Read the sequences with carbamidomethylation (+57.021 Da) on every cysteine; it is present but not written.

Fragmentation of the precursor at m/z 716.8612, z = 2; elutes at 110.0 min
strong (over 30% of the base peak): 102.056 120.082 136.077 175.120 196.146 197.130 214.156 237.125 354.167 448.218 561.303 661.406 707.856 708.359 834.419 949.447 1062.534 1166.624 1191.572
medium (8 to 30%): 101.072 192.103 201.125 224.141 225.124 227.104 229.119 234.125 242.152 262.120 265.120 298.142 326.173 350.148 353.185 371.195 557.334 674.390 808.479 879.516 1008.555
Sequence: QLELDCILGSER 0.99
Mods: only the fixed ones
Formula: C59H101N17O22S
Calculated monoisotopic mass: 1431.7028 Da
Precursor error: +3.5 ppm
Share of listed intensity explained: 55%
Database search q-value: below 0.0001
Protein: Ferrochelatase (HEM15, Q59U72)
Location: 358-369
Residues the ladder does not order: Q1-L2, G9-E11
Ion assignments: 175.120 [y1 +R]; 448.218 [y4 +GSE]; 561.303 [y5 +L]; 674.390 [y6 +I]; 834.419 [y7 +C]; 949.447 [y8 +D]; 1062.534 [y9 +L]; 1191.572 [y10 +E]; 242.152 [b2 +QL]; 371.195 [b3 +E]; 224.141 [b2-H2O]; 225.124 [b2-NH3]; 353.185 [b3-H2O]; 354.167 [b3-NH3]; 101.072 [a1]; 214.156 [a2]; 707.856 [precursor-H2O++]; 201.125 [LD-CO internal]; 229.119 [LD internal]; 102.056 [imm. E]; 708.359 [precursor-H2O++ isotope]

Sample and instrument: Sample: Candida albicans. The sample: material: isolated mitochondria; extract: FASP trypsin digest. Protein digestion was performed with trypsin. The measurements used LTQ Orbitrap Elite as the mass spectrometer and HCD for fragmentation.